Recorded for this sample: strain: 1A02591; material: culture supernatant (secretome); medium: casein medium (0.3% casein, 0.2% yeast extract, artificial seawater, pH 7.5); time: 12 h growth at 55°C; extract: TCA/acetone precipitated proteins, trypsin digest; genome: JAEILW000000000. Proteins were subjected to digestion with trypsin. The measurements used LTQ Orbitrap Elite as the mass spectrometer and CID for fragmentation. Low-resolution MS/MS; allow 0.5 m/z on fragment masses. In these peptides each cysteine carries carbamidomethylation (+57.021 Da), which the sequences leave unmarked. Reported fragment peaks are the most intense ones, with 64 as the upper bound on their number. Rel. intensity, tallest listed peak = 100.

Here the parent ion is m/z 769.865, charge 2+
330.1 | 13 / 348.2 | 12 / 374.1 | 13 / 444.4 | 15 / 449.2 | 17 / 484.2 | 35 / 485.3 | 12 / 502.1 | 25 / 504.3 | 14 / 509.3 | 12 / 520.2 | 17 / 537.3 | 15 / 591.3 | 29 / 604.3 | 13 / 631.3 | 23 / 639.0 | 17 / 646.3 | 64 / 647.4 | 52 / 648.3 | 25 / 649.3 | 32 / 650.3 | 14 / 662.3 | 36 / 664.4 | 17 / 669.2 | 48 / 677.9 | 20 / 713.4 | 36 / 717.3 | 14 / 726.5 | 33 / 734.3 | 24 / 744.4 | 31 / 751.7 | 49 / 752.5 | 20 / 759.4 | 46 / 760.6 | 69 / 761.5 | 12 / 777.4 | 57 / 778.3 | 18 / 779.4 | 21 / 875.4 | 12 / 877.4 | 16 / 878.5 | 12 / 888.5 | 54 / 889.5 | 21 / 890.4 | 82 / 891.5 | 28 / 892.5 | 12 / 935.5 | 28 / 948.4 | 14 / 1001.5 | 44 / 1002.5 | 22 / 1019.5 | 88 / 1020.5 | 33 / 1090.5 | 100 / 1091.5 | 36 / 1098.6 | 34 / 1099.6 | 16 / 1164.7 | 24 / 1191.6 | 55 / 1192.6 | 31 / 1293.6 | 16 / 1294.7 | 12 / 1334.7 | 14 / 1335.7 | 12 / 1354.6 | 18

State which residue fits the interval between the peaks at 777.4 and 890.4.
A difference of 113.0 is observed; it matches leucine or isoleucine (L/I), residue mass 113.1.

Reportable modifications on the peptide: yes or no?
The answer is no.

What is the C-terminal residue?
Residue: lysine (K).

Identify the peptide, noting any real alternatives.
SPYTAELDASDIEK (secure)

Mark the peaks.
504.3 -> y4 | 591.3 -> y5 +S | 662.3 -> y6 +A | 777.4 -> y7 +D | 890.4 -> y8 +L | 1019.5 -> y9 +E | 1090.5 -> y10 +A | 1191.6 -> y11 +T | 1354.6 -> y12 +Y | 677.9 -> y12^2+ | 726.5 -> y13^2+ +P | 348.2 -> b3 +SPY | 449.2 -> b4 +T | 520.2 -> b5 +A | 649.3 -> b6 +E | 877.4 -> b8 +LD | 948.4 -> b9 +A | 330.1 -> b3-H2O | 502.1 -> b5-H2O | 631.3 -> b6-H2O | 744.4 -> b7-H2O | 760.6 -> prec-H2O^2+ | 650.3 -> b6 M+1 | 778.3 -> y7 M+1 | 891.5 -> y8 M+1 | 1020.5 -> y9 M+1 | 1091.5 -> y10 M+1 | 1192.6 -> y11 M+1

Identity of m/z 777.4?
Ion: y7. m/z: 777.4. Corresponds to the last 7 residues (DASDIEK), charge 1+.

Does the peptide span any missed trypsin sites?
None present.

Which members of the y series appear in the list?
y4, y5, y6, y7, y8, y9, y10, y11, y12 and y13.